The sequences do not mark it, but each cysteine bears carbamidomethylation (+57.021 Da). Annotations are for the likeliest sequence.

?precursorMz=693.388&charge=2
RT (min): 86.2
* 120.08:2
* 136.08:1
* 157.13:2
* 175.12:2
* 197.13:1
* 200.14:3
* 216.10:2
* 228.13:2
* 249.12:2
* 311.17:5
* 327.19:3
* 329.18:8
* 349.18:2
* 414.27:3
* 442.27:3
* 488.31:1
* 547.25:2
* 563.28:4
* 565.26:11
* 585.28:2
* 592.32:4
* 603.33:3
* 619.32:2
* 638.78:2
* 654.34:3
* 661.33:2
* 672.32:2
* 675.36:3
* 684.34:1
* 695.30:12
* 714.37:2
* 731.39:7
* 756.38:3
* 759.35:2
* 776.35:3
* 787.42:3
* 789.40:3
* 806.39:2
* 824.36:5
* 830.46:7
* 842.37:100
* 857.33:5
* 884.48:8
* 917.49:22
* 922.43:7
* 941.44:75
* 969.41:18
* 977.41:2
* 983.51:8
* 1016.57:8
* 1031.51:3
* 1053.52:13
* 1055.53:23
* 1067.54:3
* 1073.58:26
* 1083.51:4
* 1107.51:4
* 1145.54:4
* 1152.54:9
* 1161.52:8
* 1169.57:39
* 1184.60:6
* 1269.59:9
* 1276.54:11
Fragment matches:
157.13 a2
488.31 y4
592.32 y11-H2O++
603.33 y5
714.37 y6-NH3
731.39 y6
830.46 y7
917.49 y8
1016.57 y9
1073.58 y10
1184.60 y11-NH3
Top hit: ALQGVSVQDELVK
Chance of being right: 99%
Elemental formula: C60H104N16O21 | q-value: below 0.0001 | Order not fixed by the main ion series: A1-Q3, E10-K13

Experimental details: The study's record names Homo sapiens and Toxoplasma gondii RH. Experimental condition: strain: RH AP2XII-1 mAID / AP2XI-2 mAID; material: infected human foreskin fibroblast cells; genotype: AP2XII-1 and AP2XI-2 conditional double knockdown (auxin-inducible degron); treatment: indole-3-acetic acid (AP2 depletion); time: 48 h; medium: DMEM with 10% fetal bovine serum. Proteins were cut into peptides with trypsin. The data come from Q Exactive HF.